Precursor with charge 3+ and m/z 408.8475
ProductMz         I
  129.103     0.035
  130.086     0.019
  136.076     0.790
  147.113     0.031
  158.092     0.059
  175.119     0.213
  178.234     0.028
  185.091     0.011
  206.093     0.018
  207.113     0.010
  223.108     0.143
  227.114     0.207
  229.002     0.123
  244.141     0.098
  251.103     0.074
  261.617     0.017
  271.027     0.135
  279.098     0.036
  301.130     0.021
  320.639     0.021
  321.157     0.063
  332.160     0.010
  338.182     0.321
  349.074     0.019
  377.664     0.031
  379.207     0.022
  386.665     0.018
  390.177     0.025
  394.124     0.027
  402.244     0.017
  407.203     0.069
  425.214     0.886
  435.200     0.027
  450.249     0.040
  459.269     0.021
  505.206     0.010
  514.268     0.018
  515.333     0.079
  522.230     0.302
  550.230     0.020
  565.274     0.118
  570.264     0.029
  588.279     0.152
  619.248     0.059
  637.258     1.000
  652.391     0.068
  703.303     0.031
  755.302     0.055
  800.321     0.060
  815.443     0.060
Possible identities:
1. SRYDDYSYR	0.99
Theoretical neutral mass: 1223.5207 Da
Mass error: -0.0 ppm
Assignments:
136.076,imm(Y)
158.092,y1-NH3
175.119,y1
223.108,internal YS-CO
227.114,b2-NH3
244.141,b2
251.103,internal YS
261.617,b4++
279.098,internal YD
321.157,y2-NH3
338.182,y2
379.207,a3
390.177,b3-NH3
394.124,internal YDD
407.203,b3
425.214,y3
435.200,internal RYD
505.206,b4-NH3
522.230,b4
570.264,y4-H2O
588.279,y4
619.248,b5-H2O
637.258,b5
703.303,y5
800.321,b6

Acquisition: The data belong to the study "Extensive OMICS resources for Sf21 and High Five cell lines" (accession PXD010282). The study covers Spodoptera frugiperda and Trichoplusia ni. The sample: strain: High Five; material: cells; extract: tryptic peptides, high pH reversed-phase prefractionated; method: MaxQuant Andromeda peak list, HCD FTMS. Proteins were digested with trypsin. Charge deconvolution was applied to those fragments whose charge was readable.